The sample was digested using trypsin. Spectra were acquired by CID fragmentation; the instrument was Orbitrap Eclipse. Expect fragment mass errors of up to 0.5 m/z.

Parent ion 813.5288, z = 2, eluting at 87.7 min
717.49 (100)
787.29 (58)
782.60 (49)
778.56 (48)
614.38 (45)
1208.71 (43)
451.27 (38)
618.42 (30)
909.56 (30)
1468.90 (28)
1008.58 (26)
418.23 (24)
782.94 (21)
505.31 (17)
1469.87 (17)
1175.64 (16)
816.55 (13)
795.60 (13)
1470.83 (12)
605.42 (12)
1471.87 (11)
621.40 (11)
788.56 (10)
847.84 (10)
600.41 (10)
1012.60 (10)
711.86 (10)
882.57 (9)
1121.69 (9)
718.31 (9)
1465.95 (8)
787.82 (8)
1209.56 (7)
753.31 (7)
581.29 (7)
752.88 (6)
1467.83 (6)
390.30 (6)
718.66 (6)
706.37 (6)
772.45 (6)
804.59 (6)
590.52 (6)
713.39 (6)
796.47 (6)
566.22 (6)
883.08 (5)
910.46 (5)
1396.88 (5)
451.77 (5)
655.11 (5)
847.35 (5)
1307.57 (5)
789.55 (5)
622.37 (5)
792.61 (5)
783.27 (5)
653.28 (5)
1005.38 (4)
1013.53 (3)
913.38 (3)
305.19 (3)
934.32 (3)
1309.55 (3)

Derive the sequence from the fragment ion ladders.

Precursor m/z 813.5288, charge 2+, neutral mass 1625.043 Da.

y ladder from the C-terminus, baseline water + proton = 19.018:
y1 451.27: +432.25 = K(+304.21)
y2 614.38: +163.11 = Y
y3 713.39: +99.01 = V
y5 909.56: +196.17 = maybe P + V; order not shown
y6 1008.58: +99.02 = V
y7 1121.69: +113.11 = L/I
y8 1208.71: +87.02 = S
Delta (MH+ - last y): 417.34 = L/I with the terminal +304.21

From a start of one proton (1.007), the b ions read from the N-terminal end:
b1 418.23: +417.22 = L/I with the terminal +304.21
b2 505.31: +87.08 = S
b3 618.42: +113.11 = L/I
b4 717.49: +99.07 = V
b5 816.55: +99.06 = V
b7 1012.60: +196.05 = maybe P + V; order not shown
b8 1175.64: +163.04 = Y
From the final b ion to the full peptide (MH+, water subtracted): 432.40 = K(+304.21)

Between the cleavages of b 816.55 and y 713.39, by the precursor mass: 97.12 = P

Match = [+304.2071]-ISIVVPVYK[+304.2071], mass (calc.) = 1625.041 Da. Telling L from I takes more than these masses.

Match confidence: 99%
Peaks accounted for: 451.27 y1 | 614.38 y2 | 713.39 y3 | 909.56 y5 | 1008.58 y6 | 1121.69 y7 | 1208.71 y8 | 418.23 b1 | 505.31 b2 | 618.42 b3 | 717.49 b4 | 816.55 b5 | 1012.60 b7 | 1175.64 b8 | 600.41 b3-H2O | 390.30 a1 | 590.52 a3 | 788.56 a5 | 804.59 precursor-H2O++ | 718.31 b4 isotope | 910.46 y5 isotope | 1013.53 b7 isotope | 1209.56 y8 isotope